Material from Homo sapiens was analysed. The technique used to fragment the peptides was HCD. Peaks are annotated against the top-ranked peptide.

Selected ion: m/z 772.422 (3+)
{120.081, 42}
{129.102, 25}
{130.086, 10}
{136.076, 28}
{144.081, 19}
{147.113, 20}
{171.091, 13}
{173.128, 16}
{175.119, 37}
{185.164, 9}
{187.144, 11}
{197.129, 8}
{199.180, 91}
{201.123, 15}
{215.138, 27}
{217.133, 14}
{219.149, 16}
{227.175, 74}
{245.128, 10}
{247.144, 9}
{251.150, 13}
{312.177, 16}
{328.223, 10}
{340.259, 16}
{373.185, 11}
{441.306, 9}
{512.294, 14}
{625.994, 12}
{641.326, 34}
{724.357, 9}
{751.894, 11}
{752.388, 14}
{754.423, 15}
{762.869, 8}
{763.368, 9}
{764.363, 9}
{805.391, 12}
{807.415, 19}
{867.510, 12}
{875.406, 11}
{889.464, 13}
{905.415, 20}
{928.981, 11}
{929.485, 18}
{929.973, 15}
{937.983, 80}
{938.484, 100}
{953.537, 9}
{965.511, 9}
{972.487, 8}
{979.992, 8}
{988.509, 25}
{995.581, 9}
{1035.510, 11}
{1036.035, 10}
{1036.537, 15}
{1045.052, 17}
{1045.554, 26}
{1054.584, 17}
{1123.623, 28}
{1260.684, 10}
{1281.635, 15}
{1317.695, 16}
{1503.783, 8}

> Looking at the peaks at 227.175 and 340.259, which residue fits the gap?
The step is 113.084; leucine or isoleucine (L/I) has residue mass 113.084 and matches it.

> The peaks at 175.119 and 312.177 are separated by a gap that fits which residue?
A gap of 137.058 fits histidine (H), residue mass 137.059.

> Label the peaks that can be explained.
175.119: y_1
312.177: y_2
512.294: y_4
754.423: y_6
867.510: y_7
1123.623: y_10
1260.684: y_11
1317.695: y_12
751.894: y_14++
889.464: y_16++
937.983: y_17++
988.509: y_18++
1045.052: y_19++
227.175: b_2
340.259: b_3
441.306: b_4
807.415: y_15-NH3++
928.981: y_17-H2O++
979.992: y_18-NH3++
1036.035: y_19-H2O++
1036.537: y_19-NH3++
199.180: a_2
173.128: internal TV-CO
187.144: internal LT-CO
197.129: internal LT-H2O
201.123: internal TV
215.138: internal LT
217.133: internal PF-CO
245.128: internal PF
328.223: internal ILT
373.185: internal PFQ
120.081: immonium F
929.485: y_17-H2O++ isotope
938.484: y_17++ isotope
1045.554: y_19++ isotope

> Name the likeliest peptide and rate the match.
LILTPFQGQGHGAQLLETVHR
Posterior probability: 0.99
Not ruled out: none

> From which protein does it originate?
Histone acetyltransferase type B catalytic subunit (HAT1, O14929), residues 242 to 262.

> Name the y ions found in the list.
y1, y2, y4, y6, y7, y10, y11, y12, y14, y16, y17, y18 and y19.

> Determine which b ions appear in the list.
b2, b3 and b4.